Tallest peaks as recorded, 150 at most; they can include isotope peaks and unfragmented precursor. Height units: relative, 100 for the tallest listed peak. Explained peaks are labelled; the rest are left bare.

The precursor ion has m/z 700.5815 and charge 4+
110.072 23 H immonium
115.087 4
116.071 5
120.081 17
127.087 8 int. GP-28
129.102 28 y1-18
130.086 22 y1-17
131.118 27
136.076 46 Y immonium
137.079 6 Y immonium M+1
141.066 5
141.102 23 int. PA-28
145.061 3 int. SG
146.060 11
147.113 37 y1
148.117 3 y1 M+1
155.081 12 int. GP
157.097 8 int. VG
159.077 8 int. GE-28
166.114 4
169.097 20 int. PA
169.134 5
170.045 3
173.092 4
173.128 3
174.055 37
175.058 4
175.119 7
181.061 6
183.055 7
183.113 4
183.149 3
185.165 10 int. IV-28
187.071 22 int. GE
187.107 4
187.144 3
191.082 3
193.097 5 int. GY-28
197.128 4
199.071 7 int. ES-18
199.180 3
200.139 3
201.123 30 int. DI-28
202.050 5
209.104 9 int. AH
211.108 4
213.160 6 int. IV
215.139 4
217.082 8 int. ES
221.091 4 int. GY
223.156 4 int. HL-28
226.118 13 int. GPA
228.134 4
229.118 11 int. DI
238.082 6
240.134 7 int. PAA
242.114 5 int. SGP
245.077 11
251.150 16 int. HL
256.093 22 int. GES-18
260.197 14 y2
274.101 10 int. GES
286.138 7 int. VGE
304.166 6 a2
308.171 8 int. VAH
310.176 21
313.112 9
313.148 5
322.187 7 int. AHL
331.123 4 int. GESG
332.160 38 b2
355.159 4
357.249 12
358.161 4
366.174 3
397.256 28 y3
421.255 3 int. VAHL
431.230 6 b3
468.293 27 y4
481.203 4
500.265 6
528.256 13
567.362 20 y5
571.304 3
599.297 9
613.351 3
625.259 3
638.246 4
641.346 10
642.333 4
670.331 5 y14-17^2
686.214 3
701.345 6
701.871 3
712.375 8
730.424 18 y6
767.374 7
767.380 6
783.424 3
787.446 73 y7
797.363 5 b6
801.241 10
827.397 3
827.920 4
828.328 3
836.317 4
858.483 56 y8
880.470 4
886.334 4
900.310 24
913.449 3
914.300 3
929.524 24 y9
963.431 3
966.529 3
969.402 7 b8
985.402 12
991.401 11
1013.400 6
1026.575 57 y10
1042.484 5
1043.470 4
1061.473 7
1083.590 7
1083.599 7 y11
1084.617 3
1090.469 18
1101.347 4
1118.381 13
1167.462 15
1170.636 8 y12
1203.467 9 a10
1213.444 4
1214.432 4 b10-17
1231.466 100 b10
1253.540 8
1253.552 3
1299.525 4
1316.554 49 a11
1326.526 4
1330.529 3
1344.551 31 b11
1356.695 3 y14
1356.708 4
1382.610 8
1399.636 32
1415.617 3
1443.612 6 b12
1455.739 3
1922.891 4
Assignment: LW(diox)VDNHGDM(ox)DIVGESGPAAGYVAHLK
Estimated probability: 0.85
PTMs: dioxidation on W2 and oxidation on M9
Precursor error: -0.0 ppm
Matched intensity: 63%
Bond coverage: 19 of 25
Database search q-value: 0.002

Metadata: Species in the dataset: Spodoptera frugiperda and Trichoplusia ni. The sample: strain: Sf21; material: cells; extract: tryptic peptides, high pH reversed-phase prefractionated; method: MaxQuant Andromeda peak list, HCD FTMS. For digestion, trypsin was used. Peaks come from MaxQuant's processed lists, in which most multiply charged fragments are given as 1+.